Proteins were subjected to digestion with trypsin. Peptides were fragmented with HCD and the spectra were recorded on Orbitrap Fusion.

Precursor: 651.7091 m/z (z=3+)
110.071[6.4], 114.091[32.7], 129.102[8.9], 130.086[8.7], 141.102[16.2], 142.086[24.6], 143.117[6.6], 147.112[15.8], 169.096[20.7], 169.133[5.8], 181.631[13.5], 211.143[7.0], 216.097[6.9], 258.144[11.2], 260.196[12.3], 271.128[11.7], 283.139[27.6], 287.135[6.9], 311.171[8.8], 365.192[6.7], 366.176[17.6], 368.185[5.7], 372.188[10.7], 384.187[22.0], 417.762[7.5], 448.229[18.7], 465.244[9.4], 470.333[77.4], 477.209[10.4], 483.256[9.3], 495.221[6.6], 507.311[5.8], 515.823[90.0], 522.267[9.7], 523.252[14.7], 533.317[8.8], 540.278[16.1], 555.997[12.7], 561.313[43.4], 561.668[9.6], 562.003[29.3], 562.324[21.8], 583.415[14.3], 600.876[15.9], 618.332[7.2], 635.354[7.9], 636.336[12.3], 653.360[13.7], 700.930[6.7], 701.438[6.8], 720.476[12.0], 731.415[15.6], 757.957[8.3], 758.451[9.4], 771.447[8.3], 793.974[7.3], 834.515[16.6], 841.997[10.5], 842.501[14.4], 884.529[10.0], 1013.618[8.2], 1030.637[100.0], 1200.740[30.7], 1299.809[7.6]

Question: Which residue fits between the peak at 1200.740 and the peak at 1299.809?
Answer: Here the gap is 99.069, a match for valine (V) with its residue mass of 99.068.

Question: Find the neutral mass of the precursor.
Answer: 1952.105 Da; that is (m/z − 1.00728) times 3.

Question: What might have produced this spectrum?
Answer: (+42.01)-VEPANTVGIPVNHIPLLK
Conf.: 99%

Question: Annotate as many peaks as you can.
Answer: 110.071 [imm H] | 114.091 [a1] | 129.102 [y1-H2O] | 130.086 [y1-NH3] | 141.102 [internal PA-CO] | 142.086 [b1] | 147.112 [y1] | 169.096 [internal PA] | 211.143 [internal IP] | 216.097 [internal NT] | 258.144 [internal TVG] | 260.196 [y2] | 271.128 [b2] | 283.139 [internal PAN] | 287.135 [internal ANT] | 311.171 [internal PVN] | 365.192 [internal NHI] | 372.188 [internal NTVG] | 384.187 [internal PANT] | 417.762 [y7²⁺] | 448.229 [internal PVNH] | 470.333 [y4] | 483.256 [internal PANTV] | 507.311 [y9-NH3²⁺] | 515.823 [y9²⁺] | 540.278 [internal PANTVG] | 561.313 [internal PVNHI] | 561.668 [y16³⁺] | 583.415 [y5] | 600.876 [y11²⁺] | 700.930 [y13²⁺] | 701.438 [y13²⁺ iso1] | 720.476 [y6] | 757.957 [y14²⁺] | 758.451 [y14²⁺ iso1] | 834.515 [y7] | 841.997 [y16²⁺] | 842.501 [y16²⁺ iso1] | 1013.618 [y9-NH3] | 1030.637 [y9] | 1200.740 [y11] | 1299.809 [y12]